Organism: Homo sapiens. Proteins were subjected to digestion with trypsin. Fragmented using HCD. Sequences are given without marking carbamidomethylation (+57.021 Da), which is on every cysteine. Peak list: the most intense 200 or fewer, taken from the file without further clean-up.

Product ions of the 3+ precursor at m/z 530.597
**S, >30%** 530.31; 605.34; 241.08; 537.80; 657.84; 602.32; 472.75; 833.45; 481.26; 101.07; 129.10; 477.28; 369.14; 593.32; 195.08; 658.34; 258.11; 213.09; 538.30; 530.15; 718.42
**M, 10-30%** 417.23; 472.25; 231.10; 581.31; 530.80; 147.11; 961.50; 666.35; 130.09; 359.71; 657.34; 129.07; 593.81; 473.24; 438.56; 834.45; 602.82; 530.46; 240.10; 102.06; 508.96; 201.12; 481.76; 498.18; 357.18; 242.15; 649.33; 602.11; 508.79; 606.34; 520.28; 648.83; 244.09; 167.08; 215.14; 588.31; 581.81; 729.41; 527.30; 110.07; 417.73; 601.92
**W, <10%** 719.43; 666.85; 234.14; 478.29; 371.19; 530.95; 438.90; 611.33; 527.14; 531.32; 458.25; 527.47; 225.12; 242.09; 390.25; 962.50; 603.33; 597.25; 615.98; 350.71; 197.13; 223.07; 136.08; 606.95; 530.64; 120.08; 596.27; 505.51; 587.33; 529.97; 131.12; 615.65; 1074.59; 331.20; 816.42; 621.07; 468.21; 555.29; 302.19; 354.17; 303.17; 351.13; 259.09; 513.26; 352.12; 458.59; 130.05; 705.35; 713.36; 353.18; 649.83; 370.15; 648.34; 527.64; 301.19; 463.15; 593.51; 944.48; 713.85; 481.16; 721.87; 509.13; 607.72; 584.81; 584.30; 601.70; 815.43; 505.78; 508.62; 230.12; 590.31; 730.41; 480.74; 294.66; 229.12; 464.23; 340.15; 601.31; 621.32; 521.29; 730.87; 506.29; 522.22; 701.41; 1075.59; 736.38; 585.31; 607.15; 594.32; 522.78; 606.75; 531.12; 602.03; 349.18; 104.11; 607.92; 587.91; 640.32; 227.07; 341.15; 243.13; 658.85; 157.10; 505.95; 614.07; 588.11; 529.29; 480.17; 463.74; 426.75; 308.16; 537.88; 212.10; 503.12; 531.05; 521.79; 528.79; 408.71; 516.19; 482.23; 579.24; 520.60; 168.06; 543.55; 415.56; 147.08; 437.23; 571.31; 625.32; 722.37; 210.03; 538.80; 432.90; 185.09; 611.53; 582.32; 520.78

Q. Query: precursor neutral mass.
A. 1588.769 Da. Working: subtract the proton mass 1.00728 from the m/z, then multiply by 3.

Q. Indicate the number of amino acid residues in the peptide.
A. Number of residues: 13.

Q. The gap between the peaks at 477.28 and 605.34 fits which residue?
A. Observed 128.06, residue mass 128.06, matched to glutamine (Q).

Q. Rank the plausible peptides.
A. EEQELQDIQSRSK 0.99

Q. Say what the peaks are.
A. [(101.07, "imm Q"), (102.06, "a1"), (129.10, "y1-H2O"), (130.09, "y1-NH3"), (147.11, "y1"), (201.12, "int. DI-CO"), (215.14, "int. EL-CO"), (225.12, "int. EL-H2O"), (229.12, "int. DI"), (230.12, "int. EQ-CO"), (231.10, "a2"), (234.14, "y2"), (240.10, "int. EQ-H2O"), (241.08, "b2-H2O"), (242.09, "b2-H2O iso1"), (242.15, "int. LQ"), (243.13, "int. EL"), (244.09, "int. QD"), (258.11, "int. EQ"), (259.09, "b2"), (294.66, "y5-NH3++"), (303.17, "y5++"), (350.71, "y6-H2O++"), (353.18, "int. QEL-H2O"), (357.18, "int. LQD"), (359.71, "y6++"), (369.14, "b3-H2O"), (370.15, "b3-H2O iso1"), (371.19, "int. QEL"), (390.25, "y3"), (408.71, "y7-NH3++"), (417.23, "y7++"), (417.73, "y7++ iso1"), (472.25, "y8-H2O++"), (472.75, "y8-NH3++"), (473.24, "y8-NH3++ iso1"), (477.28, "y4"), (478.29, "y4 iso1"), (481.26, "y8++"), (481.76, "y8++ iso1"), (498.18, "b4-H2O"), (516.19, "b4"), (528.79, "y9-H2O++"), (529.29, "y9-H2O++ iso1"), (537.80, "y9++"), (538.30, "y9++ iso1"), (538.80, "y9++ iso2"), (587.33, "y5-H2O"), (588.31, "y5-NH3"), (593.32, "y10-H2O++"), (593.81, "y10-H2O++ iso1"), (594.32, "y10-H2O++ iso2"), (602.32, "y10++"), (602.82, "y10++ iso1"), (605.34, "y5"), (606.34, "y5 iso1"), (657.34, "y11-H2O++"), (657.84, "y11-NH3++"), (658.34, "y11-NH3++ iso1"), (666.35, "y11++"), (666.85, "y11++ iso1"), (718.42, "y6"), (719.43, "y6 iso1"), (721.87, "y12-H2O++"), (722.37, "y12-H2O++ iso1"), (730.87, "y12++"), (816.42, "y7-NH3"), (833.45, "y7"), (834.45, "y7 iso1"), (944.48, "y8-NH3"), (961.50, "y8"), (962.50, "y8 iso1"), (1074.59, "y9"), (1075.59, "y9 iso1")]

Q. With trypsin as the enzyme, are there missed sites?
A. n = 1; after R11.

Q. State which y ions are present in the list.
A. y1, y2, y3, y4, y5, y6, y7, y8, y9, y10, y11 and y12.

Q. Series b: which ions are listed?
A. b2 and b4.